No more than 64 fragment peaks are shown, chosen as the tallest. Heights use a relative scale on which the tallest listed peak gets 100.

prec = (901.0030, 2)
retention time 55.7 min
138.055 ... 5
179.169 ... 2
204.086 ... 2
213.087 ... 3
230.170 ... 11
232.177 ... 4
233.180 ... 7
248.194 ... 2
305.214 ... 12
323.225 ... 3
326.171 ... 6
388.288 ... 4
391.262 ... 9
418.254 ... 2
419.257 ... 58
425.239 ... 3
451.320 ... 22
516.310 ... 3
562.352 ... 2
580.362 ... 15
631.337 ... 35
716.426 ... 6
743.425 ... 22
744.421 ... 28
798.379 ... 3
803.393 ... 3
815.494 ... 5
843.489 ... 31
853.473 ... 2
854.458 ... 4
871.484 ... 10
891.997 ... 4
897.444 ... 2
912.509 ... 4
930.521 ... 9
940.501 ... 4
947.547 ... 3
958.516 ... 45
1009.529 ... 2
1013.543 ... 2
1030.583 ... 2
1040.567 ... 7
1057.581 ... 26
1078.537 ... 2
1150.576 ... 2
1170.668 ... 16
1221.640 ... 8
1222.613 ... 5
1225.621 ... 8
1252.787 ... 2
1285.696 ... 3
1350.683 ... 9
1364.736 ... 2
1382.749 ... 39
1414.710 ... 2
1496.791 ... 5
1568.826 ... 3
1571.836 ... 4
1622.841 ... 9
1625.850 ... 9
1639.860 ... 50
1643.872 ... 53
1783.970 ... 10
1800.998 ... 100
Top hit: [TMTpro]-NPDLVSQYEK[TMTpro], firm
Modified residues: a TMTpro tag on the N-terminus and a TMTpro tag on K10 | Elemental formula: C68[13C]14H131N15[15N]4O25 | Explained intensity: 71% | Bonds covered: 9 of 9 | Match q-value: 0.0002 | Measured neutral mass: 1799.991 Da
Assigned peaks: y1 +K[TMTpro] at 451.320, y2 +E at 580.362, y3 +Y at 743.425, y4 +Q at 871.484, y5 +S at 958.516, y6 +V at 1057.581, y7 +L at 1170.668, y8 +D at 1285.696, y9 +P at 1382.749, b1 +[TMTpro]-N at 419.257, b2 +P at 516.310, b3 +D at 631.337, b4 +L at 744.421, b5 +V at 843.489, b6 +S at 930.521, b8 +QY at 1221.640, b9 +E at 1350.683, y2-18 at 562.352, y4-18 at 853.473, y4-17 at 854.458, y5-18 at 940.501, y9-18 at 1364.736, b6-18 at 912.509, b7-18 at 1040.567, a1 at 391.262, a4 at 716.426, a5 at 815.494, prec-18(2+) at 891.997, prec at 1800.998, PD internal at 213.087, PDL internal at 326.171, PDLV internal at 425.239, whole tag at 305.214

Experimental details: Organism: Rattus norvegicus. Sample details: material: hippocampus; time: aged (70 weeks old at start); tmt mix: ethanol gavage and water gavage rats; fraction: 23. The protein sample was treated with trypsin for digestion. Instrument of acquisition: Q Exactive HF.